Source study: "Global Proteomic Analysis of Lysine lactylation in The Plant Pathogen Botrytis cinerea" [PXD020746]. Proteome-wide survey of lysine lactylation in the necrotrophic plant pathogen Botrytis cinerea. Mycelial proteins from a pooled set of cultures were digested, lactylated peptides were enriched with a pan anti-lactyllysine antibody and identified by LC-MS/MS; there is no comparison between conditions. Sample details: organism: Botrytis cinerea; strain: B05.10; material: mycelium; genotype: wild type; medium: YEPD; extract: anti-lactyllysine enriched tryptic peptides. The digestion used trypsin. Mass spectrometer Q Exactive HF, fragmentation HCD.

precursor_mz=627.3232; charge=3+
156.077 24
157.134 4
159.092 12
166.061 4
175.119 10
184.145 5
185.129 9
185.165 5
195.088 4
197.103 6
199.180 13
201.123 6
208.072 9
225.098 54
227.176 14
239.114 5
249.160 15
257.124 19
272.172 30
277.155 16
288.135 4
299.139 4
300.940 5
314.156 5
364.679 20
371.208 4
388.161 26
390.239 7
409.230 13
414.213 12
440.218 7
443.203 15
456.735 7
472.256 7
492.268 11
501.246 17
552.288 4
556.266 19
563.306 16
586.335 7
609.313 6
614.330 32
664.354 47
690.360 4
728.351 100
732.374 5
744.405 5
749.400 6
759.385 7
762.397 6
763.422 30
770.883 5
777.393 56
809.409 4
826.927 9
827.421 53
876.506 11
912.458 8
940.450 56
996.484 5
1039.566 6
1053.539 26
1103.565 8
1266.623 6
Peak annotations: 175.119 (y1+), 197.103 (a2+), 199.180 (internal LL-CO), 201.123 (internal VT), 225.098 (b2+), 227.176 (internal LL), 249.160 (internal YL-CO), 272.172 (y2+), 277.155 (internal YL), 314.156 (y5++), 364.679 (y6++), 388.161 (b3+), 390.239 (internal YLL), 409.230 (y3+), 414.213 (y7++), 440.218 (internal LYY), 492.268 (y4-CH4SO+), 501.246 (b4+), 552.288 (y9++), 556.266 (y4+), 563.306 (y5-CH4SO+), 586.335 (a5+), 614.330 (b5+), 664.354 (y6-CH4SO+), 690.360 (y11++), 728.351 (y6+), 749.400 (a6+), 759.385 (b6-H2O+), 763.422 (y7-CH4SO+), 777.393 (b6+), 809.409 (y7-H2O+), 827.421 (y7+), 876.506 (y8-CH4SO+), 912.458 (a7+), 940.450 (b7+), 1039.566 (y9-CH4SO+), 1053.539 (b8+), 1103.565 (y9+), 1266.623 (y10+)
Leading candidate: SHYLLYYLVTAM(ox)HPR (confidence 0.99)
Mods: oxidation on M12 | Theoretical neutral mass: 1878.9451 Da | Precursor error: +1.4 ppm | Share of listed intensity explained: 81% | Bonds covered: 13 of 14 | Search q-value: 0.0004 | Observed mass: 1878.948 Da